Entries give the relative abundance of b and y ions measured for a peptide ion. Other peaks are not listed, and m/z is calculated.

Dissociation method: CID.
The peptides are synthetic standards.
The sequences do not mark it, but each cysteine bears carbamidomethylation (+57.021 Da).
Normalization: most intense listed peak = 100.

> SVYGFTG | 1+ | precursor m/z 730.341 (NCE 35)
* 324.1554 / 3 y3
* 350.1711 / 3 b3
* 381.1768 / 5 y4
* 407.1925 / 10 b4
* 544.2402 / 100 y5
* 554.2609 / 94 b5
* 643.3086 / 1 y6
* 655.3086 / 85 b6

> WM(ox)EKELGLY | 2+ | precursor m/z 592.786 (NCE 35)
* 182.0812 / 10 y1
* 295.1652 / 8 y2
* 296.1334 / 2 b4 2+
* 334.1220 / 6 b2
* 352.1867 / 3 y3
* 417.1967 / 1 b6 2+
* 445.7075 / 15 b7 2+
* 463.1646 / 3 b3
* 465.2708 / 3 y4
* 502.2495 / 100 b8 2+
* 720.3021 / 3 b5
* 722.4083 / 4 y6
* 833.3862 / 11 b6
* 851.4509 / 17 y7
* 890.4077 / 13 b7
* 998.4863 / 3 y8
* 1003.4918 / 21 b8

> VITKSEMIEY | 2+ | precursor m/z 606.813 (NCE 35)
* 182.0812 / 16 y1
* 213.1598 / 16 b2
* 311.1237 / 25 y2
* 314.2074 / 3 b3
* 329.6921 / 1 b6 2+
* 424.2078 / 12 y3
* 442.3024 / 9 b4
* 450.2126 / 1 y7 2+
* 451.7544 / 9 b8 2+
* 516.2757 / 61 b9 2+
* 529.3344 / 3 b5
* 555.2483 / 9 y4
* 557.2784 / 2 y9 2+
* 658.3770 / 12 b6
* 684.2909 / 3 y5
* 771.3229 / 5 y6
* 789.4175 / 26 b7
* 899.4179 / 5 y7
* 902.5016 / 100 b8
* 1000.4656 / 57 y8
* 1031.5442 / 80 b9

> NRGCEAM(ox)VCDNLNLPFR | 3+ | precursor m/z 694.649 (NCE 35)
* 322.1874 / 2 y2
* 418.1629 / 8 b7 2+
* 419.2401 / 65 y3
* 467.6971 / 7 b8 2+
* 488.2034 / 2 b4
* 532.3242 / 18 y4
* 547.7125 / 9 b9 2+
* 574.7795 / 8 y9 2+
* 605.2259 / 8 b10 2+
* 617.2460 / 4 b5
* 624.3137 / 9 y10 2+
* 646.3671 / 29 y5
* 662.2474 / 15 b11 2+
* 688.2831 / 5 b6
* 718.7894 / 36 b12 2+
* 733.3500 / 4 y12 2+
* 759.4512 / 7 y6
* 775.8109 / 24 b13 2+
* 797.8713 / 2 y13 2+
* 832.3529 / 100 b14 2+
* 835.3185 / 10 b7
* 873.4941 / 4 y7
* 877.8866 / 1 y14 2+
* 880.8793 / 2 b15 2+
* 906.3973 / 2 y15 2+
* 934.3870 / 8 b8
* 954.4135 / 6 b16 2+
* 988.5211 / 9 y8
* 1094.4176 / 1 b9
* 1148.5518 / 9 y9
* 1247.6201 / 3 y10

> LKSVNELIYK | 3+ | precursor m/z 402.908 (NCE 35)
* 147.1128 / 5 y1
* 212.1337 / 4 y3 2+
* 214.6470 / 1 b4 2+
* 242.1863 / 6 b2
* 268.6758 / 14 y4 2+
* 271.6685 / 8 b5 2+
* 310.1761 / 32 y2
* 329.2183 / 1 b3
* 333.1971 / 2 y5 2+
* 336.1898 / 19 b6 2+
* 390.2185 / 7 y6 2+
* 392.7318 / 17 b7 2+
* 423.2602 / 100 y3
* 428.2867 / 3 b4
* 439.7527 / 2 y7 2+
* 449.2738 / 4 b8 2+
* 483.2687 / 7 y8 2+
* 530.8055 / 2 b9 2+
* 536.3442 / 33 y4
* 542.3297 / 4 b5
* 547.3162 / 56 y9 2+
* 665.3868 / 12 y5
* 671.3723 / 21 b6
* 779.4298 / 3 y6
* 784.4564 / 5 b7
* 897.5404 / 1 b8

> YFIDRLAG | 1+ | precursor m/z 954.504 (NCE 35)
* 311.1390 / 13 b2
* 416.2616 / 100 y4
* 424.2231 / 7 b3
* 531.2885 / 8 y5
* 539.2500 / 5 b4
* 644.3726 / 14 y6
* 695.3511 / 70 b5
* 791.4410 / 37 y7
* 808.4352 / 22 b6
* 879.4723 / 41 b7

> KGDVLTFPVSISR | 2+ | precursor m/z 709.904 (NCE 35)
* 262.1510 / 2 y2
* 301.1506 / 11 b3
* 375.2350 / 2 y3
* 400.2191 / 11 b4
* 462.2671 / 7 y4
* 513.3031 / 21 b5
* 561.3355 / 4 y5
* 579.3319 / 3 b11 2+
* 614.3508 / 15 b6
* 645.8563 / 2 y12 2+
* 658.3882 / 87 y6
* 761.4192 / 32 b7
* 805.4567 / 60 y7
* 858.4720 / 1 b8
* 906.5043 / 100 y8
* 957.5404 / 6 b9
* 1019.5884 / 60 y9
* 1044.5724 / 2 b10
* 1118.6569 / 24 y10
* 1157.6565 / 4 b11
* 1233.6837 / 8 y11
* 1244.6885 / 3 b12
* 1290.7052 / 25 y12

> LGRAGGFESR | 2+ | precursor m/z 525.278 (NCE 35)
* 175.1190 / 6 y1
* 262.1510 / 80 y2
* 327.2139 / 8 b3
* 391.1936 / 2 y3
* 398.2510 / 2 b4
* 438.2221 / 2 b9 2+
* 440.2252 / 3 y8 2+
* 455.2725 / 2 b5
* 468.7359 / 3 y9 2+
* 512.2939 / 3 b6
* 538.2620 / 2 y4
* 595.2834 / 4 y5
* 652.3049 / 15 y6
* 659.3624 / 10 b7
* 723.3420 / 27 y7
* 788.4050 / 100 b8
* 875.4370 / 8 b9

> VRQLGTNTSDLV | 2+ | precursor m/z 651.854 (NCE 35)
* 231.1703 / 8 y2
* 256.1768 / 3 b2
* 384.2354 / 7 b3
* 433.2293 / 5 y4
* 435.7432 / 5 b8 2+
* 497.3195 / 27 b4
* 534.2770 / 14 y5
* 536.7727 / 76 b10 2+
* 554.3409 / 12 b5
* 593.3148 / 100 b11 2+
* 602.3200 / 14 y11 2+
* 749.3676 / 5 y7
* 769.4315 / 14 b7
* 806.3890 / 17 y8
* 870.4792 / 12 b8
* 919.4731 / 5 y9
* 957.5112 / 12 b9
* 1047.5317 / 7 y10
* 1072.5382 / 36 b10
* 1185.6222 / 3 b11

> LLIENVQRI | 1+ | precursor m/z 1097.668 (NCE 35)
* 515.3300 / 2 y4
* 583.3450 / 1 b5
* 629.3729 / 19 y5
* 682.4134 / 4 b6
* 871.4996 / 2 y7
* 966.5731 / 12 b8
* 984.5837 / 100 y8